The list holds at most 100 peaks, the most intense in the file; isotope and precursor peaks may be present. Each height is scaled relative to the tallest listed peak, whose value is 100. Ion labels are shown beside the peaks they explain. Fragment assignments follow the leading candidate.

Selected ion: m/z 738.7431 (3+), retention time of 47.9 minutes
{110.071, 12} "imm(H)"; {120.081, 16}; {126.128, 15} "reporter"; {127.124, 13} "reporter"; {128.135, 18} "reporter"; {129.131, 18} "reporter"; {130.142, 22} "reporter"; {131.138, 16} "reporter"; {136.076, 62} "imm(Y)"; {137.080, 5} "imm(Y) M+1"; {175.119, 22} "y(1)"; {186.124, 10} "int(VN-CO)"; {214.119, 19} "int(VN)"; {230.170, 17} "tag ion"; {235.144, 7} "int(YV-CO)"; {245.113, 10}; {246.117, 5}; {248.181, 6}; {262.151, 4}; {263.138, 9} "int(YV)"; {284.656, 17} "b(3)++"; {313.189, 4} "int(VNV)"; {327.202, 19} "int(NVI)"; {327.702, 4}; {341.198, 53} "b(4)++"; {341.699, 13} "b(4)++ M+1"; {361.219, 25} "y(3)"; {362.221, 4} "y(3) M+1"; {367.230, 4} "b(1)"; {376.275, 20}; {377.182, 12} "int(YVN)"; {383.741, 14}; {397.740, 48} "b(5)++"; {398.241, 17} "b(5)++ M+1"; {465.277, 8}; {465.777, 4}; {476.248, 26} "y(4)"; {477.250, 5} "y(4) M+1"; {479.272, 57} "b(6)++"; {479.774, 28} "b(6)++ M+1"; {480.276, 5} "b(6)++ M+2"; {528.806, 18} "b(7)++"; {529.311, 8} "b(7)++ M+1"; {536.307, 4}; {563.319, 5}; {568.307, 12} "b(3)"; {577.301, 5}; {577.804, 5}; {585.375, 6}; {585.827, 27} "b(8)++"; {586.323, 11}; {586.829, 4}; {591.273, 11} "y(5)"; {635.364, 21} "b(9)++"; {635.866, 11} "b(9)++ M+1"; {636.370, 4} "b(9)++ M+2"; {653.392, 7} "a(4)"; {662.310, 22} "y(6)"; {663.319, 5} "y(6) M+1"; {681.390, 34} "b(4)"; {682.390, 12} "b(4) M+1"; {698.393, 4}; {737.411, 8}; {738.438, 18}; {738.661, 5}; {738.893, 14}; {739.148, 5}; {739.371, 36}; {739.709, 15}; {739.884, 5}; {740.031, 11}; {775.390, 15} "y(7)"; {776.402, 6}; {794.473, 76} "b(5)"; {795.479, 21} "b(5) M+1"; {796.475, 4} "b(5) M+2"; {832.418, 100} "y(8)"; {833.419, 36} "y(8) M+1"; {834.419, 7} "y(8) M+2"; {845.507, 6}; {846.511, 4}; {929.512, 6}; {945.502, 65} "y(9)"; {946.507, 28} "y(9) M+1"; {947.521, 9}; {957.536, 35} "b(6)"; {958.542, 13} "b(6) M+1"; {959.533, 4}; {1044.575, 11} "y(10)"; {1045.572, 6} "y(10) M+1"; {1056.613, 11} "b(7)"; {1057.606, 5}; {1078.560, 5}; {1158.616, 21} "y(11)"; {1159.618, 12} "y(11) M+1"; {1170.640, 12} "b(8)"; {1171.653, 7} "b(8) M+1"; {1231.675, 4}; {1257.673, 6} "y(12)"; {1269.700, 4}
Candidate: [TMT6plex]-HSNLLYVNVIGLADDSVR (prob. 99%)
Modifications: a TMT 6/10/11-plex tag on the N-terminus
Share of listed intensity explained: 81%
Bond coverage: 15 of 17
Precursor neutral mass: 2213.207 Da
Stretches of unproven order: S2-N3, S16-V17

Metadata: Organism(s): Rattus norvegicus. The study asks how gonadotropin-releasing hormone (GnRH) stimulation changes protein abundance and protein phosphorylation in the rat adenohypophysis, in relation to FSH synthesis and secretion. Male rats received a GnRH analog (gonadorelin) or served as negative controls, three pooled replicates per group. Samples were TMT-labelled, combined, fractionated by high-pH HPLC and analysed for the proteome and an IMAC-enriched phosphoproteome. Conditions of this sample: material: adenohypophysis; multiplexed conditions: negative control and GnRH (gonadorelin) treated. Digestion enzyme: trypsin. Fragmentation: HCD; instrument: Q Exactive HF.